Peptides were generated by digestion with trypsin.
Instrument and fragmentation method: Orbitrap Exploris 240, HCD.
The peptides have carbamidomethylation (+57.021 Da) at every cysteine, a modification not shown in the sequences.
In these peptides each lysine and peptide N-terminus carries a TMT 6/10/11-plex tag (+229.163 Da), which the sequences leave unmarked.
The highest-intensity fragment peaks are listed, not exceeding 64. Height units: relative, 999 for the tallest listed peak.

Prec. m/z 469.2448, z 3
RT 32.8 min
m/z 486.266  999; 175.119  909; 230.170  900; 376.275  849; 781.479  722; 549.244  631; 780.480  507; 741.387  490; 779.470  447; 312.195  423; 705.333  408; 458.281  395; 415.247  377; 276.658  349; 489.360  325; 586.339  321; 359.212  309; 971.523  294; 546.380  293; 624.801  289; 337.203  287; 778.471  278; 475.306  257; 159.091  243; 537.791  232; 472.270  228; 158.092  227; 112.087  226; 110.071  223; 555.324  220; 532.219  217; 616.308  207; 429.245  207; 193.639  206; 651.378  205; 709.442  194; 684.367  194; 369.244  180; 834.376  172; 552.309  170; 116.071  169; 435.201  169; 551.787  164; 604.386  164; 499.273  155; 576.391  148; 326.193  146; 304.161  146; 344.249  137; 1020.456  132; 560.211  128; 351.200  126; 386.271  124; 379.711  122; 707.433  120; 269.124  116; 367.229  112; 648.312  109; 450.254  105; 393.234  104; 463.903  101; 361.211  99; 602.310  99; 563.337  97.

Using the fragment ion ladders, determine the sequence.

Precursor m/z = 469.2448, charge = 3+, neutral mass = 1404.713 Da.

From a start of water plus a proton (19.018), the y ions read from the C-terminal end:
y1 175.119: +156.101 = R
y2 304.161: +129.042 = E
y3 435.201: +131.040 = M
y4 549.244: +114.043 = N
y5 648.312: +99.068 = V
y6 705.333: +57.021 = G
y7 834.376: +129.043 = E
y8 1020.456: +186.080 = W
From the last y ion to the whole peptide (MH+): 385.26 = R with the terminal +229.16

Beginning at a proton (1.007), read the b ions from the N-terminus:
b1 386.271: +385.264 = R with the terminal +229.16
b? 971.523: +585.252 = an open gap
Beyond the last b ion, up to the whole peptide (MH+, less water): 416.19 = an open gap

Record: peptide RWEGVNMER, matched; mass 1404.714 Da, calculated.

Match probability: 0.99
Fragment annotation: 175.119 = y(1)+ +R, 304.161 = y(2)+ +E, 435.201 = y(3)+ +M, 549.244 = y(4)+ +N, 648.312 = y(5)+ +V, 705.333 = y(6)+ +G, 834.376 = y(7)+ +E, 1020.456 = y(8)+ +W, 386.271 = b(1)+ +R, 193.639 = b(1)++, 351.200 = b(3)++ +WE, 379.711 = b(4)++ +G, 429.245 = b(5)++ +V, 971.523 = b(6)+ +N, 486.266 = b(6)++, 551.787 = b(7)++ +M, 616.308 = b(8)++ +E, 158.092 = y(1)-NH3+, 532.219 = y(4)-NH3+, 555.324 = b(2)-NH3+, 684.367 = b(3)-NH3+, 741.387 = b(4)-NH3+, 112.087 = immonium R-NH3, 159.091 = immonium W, 230.170 = intact tag